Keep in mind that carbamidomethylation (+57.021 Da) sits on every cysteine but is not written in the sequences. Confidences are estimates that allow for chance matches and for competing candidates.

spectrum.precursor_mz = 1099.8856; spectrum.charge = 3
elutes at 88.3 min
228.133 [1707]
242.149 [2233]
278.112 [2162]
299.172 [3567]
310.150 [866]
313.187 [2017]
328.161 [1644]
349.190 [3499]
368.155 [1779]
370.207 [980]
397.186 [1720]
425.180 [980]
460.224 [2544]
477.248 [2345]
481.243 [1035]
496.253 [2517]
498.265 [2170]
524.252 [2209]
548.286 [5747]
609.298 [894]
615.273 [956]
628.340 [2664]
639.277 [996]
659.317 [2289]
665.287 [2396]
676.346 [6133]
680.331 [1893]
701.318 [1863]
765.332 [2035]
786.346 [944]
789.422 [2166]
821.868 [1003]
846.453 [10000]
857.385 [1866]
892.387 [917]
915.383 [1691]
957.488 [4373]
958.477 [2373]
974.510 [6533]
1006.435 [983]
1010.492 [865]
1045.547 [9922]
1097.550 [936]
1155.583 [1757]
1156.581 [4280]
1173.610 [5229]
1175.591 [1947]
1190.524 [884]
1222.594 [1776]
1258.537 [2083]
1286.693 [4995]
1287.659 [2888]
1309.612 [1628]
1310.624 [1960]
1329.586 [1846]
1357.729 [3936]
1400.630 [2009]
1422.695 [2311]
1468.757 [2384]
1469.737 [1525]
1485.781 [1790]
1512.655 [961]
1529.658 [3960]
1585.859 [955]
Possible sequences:
1. GYGFVDFETNQAAELAVQALQAQGIQAQMAK (highly likely)
PTMs: none
Backbone bonds with an ion: 22 of 30
Protein: RRM domain-containing protein (DPMN_063662, A0A9D4CAY4)
Position in protein: 82-112
Observed mass: 3296.635 Da
Stretches of unproven order: G1-G3, T9-Q11, L15-V17, M29-K31
Annotated peaks:
228.133 [1707] <internal-VQ>
242.149 [2233] <internal-LQ>
278.112 [2162] <b3>
299.172 [3567] <internal-AVQ>
310.150 [866] <none>
313.187 [2017] <internal-QAL>
328.161 [1644] <internal-QAQ>
349.190 [3499] <y3>
368.155 [1779] <none>
370.207 [980] <internal-AVQA>
397.186 [1720] <a4>
425.180 [980] <b4>
460.224 [2544] <y4-NH3>
477.248 [2345] <y4>
481.243 [1035] <none>
496.253 [2517] <a5>
498.265 [2170] <none>
524.252 [2209] <b5>
548.286 [5747] <y5>
609.298 [894] <none>
615.273 [956] <none>
628.340 [2664] <none>
639.277 [996] <b6>
659.317 [2289] <y6-NH3>
665.287 [2396] <none>
676.346 [6133] <y6>
680.331 [1893] <none>
701.318 [1863] <none>
765.332 [2035] <none>
786.346 [944] <b7>
789.422 [2166] <y7>
821.868 [1003] <none>
846.453 [10000] <y8>
857.385 [1866] <none>
892.387 [917] <none>
915.383 [1691] <b8>
957.488 [4373] <y9-NH3>
958.477 [2373] <none>
974.510 [6533] <y9>
1006.435 [983] <none>
1010.492 [865] <none>
1045.547 [9922] <y10>
1097.550 [936] <none>
1155.583 [1757] <none>
1156.581 [4280] <y11-NH3>
1173.610 [5229] <y11>
1175.591 [1947] <none>
1190.524 [884] <none>
1222.594 [1776] <none>
1258.537 [2083] <b11>
1286.693 [4995] <y12>
1287.659 [2888] <none>
1309.612 [1628] <none>
1310.624 [1960] <none>
1329.586 [1846] <b12>
1357.729 [3936] <y13>
1400.630 [2009] <b13>
1422.695 [2311] <none>
1468.757 [2384] <y14-NH3>
1469.737 [1525] <none>
1485.781 [1790] <y14>
1512.655 [961] <none>
1529.658 [3960] <b14>
1585.859 [955] <none>

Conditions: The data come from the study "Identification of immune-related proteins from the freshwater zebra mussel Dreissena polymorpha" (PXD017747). Sample origin: Dreissena polymorpha. Cleavage enzyme: trypsin. Mass spectrometer used: Q Exactive HF.